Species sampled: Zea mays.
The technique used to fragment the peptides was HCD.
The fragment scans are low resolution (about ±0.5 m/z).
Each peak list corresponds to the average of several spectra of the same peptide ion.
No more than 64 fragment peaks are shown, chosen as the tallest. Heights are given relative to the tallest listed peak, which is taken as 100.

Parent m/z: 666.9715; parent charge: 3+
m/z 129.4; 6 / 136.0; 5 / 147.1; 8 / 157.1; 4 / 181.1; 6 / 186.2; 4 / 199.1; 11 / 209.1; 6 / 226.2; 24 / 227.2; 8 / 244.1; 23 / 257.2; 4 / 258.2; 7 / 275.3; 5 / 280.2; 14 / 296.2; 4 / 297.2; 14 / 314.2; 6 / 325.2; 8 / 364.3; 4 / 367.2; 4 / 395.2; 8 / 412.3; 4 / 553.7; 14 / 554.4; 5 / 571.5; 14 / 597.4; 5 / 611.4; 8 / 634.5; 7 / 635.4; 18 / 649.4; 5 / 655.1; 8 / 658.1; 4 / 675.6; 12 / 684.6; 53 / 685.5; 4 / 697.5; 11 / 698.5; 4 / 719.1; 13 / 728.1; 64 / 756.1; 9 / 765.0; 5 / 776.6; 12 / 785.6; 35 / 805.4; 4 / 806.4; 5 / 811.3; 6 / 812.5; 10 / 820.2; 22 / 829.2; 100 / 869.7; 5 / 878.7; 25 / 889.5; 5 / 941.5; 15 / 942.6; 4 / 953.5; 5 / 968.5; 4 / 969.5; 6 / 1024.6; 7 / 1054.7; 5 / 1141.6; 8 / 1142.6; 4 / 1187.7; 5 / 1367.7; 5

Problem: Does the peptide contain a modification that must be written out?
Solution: Nope.

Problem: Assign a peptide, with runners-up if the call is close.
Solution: ENVSDSPESIEDRHEQK (confident)

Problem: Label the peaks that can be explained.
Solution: y1 147.1 | b2-H2O 226.2 | b2 244.1 | y2-H2O 257.2 | y2-NH3 258.2 | y2 275.3 | b3-H2O 325.2 | b4-H2O 412.3 | y9++ 571.5 | y11++ 684.6 | y5 697.5 | y5 isotope 698.5 | y12-H2O++ 719.1 | y12++ 728.1 | y13-H2O++ 776.6 | y13++ 785.6 | y6 812.5 | y14++ 829.2 | y15++ 878.7 | y7 941.5 | y7 isotope 942.6 | y8 1054.7 | y9 1141.6 | y9 isotope 1142.6 | b11 1187.7 | y11 1367.7

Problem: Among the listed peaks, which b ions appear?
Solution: b2 and b11.

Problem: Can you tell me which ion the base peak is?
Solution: That's y14++ at m/z 829.2, in other words the last 14 residues (SDSPESIEDRHEQK), charge 2+.

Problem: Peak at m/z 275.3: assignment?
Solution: That's y2 at m/z 275.3, in other words the last 2 residues (QK), charge 1+.